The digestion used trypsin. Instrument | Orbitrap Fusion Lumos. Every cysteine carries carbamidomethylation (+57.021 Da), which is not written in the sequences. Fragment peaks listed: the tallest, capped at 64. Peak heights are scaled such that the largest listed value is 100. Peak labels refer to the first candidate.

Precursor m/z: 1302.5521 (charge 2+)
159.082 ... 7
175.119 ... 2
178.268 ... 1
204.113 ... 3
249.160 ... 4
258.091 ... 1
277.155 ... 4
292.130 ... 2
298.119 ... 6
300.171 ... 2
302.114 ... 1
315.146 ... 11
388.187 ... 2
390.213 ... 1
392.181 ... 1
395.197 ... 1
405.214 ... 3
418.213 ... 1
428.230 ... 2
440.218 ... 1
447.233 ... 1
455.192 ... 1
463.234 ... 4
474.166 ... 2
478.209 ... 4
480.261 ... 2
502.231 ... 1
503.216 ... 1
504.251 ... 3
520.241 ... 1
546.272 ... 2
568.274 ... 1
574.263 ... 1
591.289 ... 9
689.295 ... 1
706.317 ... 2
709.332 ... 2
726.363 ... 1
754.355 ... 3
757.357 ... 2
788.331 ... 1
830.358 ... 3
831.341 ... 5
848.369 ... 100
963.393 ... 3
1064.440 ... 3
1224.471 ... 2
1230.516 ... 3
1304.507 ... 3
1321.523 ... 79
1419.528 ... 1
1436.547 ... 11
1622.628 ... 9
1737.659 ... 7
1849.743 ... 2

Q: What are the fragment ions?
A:
* 175.119 = y1
* 390.213 = y3
* 447.233 = y4
* 504.251 = y5
* 848.369 = y8
* 963.393 = y9
* 1064.440 = y10
* 1224.471 = y11
* 1321.523 = y12
* 1436.547 = y13
* 1622.628 = y14
* 1737.659 = y15
* 277.155 = b2
* 463.234 = b3
* 591.289 = b4
* 754.355 = b5
* 830.358 = y8-H2O
* 831.341 = y8-NH3
* 1304.507 = y12-NH3
* 1419.528 = y13-NH3
* 574.263 = b4-NH3
* 249.160 = a2
* 726.363 = a5
* 258.091 = PC internal
* 292.130 = QY internal
* 300.171 = LW internal
* 302.114 = DW internal
* 315.146 = WQ internal
* 392.181 = YLD internal
* 405.214 = QYL internal
* 428.230 = LWQ internal
* 474.166 = DPCT internal
* 478.209 = WQY internal
* 520.241 = QYLD internal

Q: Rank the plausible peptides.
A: YLWQYLDWDPCTDPCSGGSQR
Posterior probability: 98%

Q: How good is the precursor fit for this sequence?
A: The expected m/z is 1302.5496, making the error +2.0 ppm.

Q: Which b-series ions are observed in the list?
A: b2, b3, b4 and b5.

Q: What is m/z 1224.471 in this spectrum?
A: The signal at m/z 1224.471 corresponds to y11, namely the last 11 residues (CTDPCSGGSQR), charge 1+.